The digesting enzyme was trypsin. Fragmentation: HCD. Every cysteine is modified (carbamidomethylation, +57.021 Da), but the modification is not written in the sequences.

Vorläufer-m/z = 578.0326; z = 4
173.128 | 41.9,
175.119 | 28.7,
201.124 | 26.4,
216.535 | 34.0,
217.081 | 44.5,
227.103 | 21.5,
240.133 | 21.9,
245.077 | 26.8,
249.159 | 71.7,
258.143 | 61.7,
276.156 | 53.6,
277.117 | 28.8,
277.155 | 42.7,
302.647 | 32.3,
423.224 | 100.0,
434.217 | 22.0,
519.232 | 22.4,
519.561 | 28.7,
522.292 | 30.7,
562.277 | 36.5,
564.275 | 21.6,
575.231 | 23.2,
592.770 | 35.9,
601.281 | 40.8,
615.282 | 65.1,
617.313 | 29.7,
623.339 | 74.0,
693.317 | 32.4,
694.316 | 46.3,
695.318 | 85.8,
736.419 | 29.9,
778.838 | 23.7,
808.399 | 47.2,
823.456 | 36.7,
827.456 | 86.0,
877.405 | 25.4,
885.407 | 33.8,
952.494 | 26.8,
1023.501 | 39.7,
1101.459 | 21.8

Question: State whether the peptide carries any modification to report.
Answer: No, none to report.

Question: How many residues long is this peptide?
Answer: Peptide length = 19 residues.

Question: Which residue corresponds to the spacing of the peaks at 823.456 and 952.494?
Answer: The observed gap, 129.038, agrees with the residue mass of glutamate (E), 129.043.

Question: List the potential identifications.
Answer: KDESDFDRVHQESLTVFEK
How sure: 99%
Competing matches: none found

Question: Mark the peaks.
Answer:
y3: 423.224
y5: 623.339
b10++: 615.282
y2-H2O: 258.143
y2: 276.156
y7: 823.456
b15-H2O++: 885.407
y4: 522.292
y6: 736.419
y15+++: 617.313
y8: 952.494
b13-NH3++: 778.838
b5: 575.231
b2-NH3: 227.103

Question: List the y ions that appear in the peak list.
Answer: y2, y3, y4, y5, y6, y7, y8 and y15.

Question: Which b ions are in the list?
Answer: b5 and b10.